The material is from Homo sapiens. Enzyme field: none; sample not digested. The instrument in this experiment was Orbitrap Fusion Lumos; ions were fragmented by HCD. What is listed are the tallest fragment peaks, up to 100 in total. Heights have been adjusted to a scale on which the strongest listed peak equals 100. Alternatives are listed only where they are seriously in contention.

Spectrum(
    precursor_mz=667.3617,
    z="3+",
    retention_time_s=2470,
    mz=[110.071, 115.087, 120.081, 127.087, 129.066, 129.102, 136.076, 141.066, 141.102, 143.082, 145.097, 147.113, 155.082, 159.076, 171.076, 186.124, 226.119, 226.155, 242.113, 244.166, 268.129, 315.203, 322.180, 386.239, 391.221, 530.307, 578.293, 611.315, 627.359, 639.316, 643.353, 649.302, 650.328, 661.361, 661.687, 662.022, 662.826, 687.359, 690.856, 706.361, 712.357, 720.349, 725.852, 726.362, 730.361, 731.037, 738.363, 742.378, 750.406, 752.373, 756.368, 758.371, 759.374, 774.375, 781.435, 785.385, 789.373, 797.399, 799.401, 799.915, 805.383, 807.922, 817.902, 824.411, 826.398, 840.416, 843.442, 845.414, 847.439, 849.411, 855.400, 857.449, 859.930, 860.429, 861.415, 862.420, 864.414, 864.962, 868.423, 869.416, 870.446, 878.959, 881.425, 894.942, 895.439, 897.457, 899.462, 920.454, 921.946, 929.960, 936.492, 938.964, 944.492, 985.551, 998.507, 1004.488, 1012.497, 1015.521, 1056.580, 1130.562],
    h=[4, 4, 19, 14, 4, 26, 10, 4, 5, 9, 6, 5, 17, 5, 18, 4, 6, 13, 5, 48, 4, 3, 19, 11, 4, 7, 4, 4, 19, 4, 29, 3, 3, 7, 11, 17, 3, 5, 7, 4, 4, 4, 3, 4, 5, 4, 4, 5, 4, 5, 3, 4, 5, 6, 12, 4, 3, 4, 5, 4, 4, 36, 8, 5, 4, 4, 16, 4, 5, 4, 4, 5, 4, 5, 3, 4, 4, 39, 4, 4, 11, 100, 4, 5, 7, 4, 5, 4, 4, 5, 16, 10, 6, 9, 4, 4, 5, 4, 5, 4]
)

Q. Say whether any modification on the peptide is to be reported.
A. Nope.

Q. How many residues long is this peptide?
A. Peptide length = 18 residues.

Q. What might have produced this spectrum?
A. {"RIQTQPGYANTLRDAAPK": "99%"}

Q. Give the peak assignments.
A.
878.96	b16^2+
244.17	y2
807.92	b14^2+
129.10	y1-H2O
627.36	b5
155.08	int PG
662.02	precursor-NH3^3+ iso1
843.44	b15^2+
127.09	b2-NH3^2+
226.16	y2-H2O
781.44	b7
661.69	precursor-NH3^3+
870.45	b16-NH3^2+
386.24	y4
136.08	imm(Y)
985.55	y9
143.08	int AA
661.36	precursor-H2O^3+
944.49	b8
226.12	int QP
147.11	y1
687.36	y13^2+
799.40	b14-NH3^2+
1056.58	y10
742.38	y14-H2O^2+
998.51	b9-NH3
1015.52	b9
750.41	b13^2+
391.22	b7^2+
115.09	int AA-CO
315.20	y3

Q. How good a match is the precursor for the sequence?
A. The mass error is +1.7 ppm, as the calculated m/z is 667.3606.

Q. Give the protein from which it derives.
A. Solute carrier family 25 member 3 (SLC25A3, Q00325), residues 189 to 206.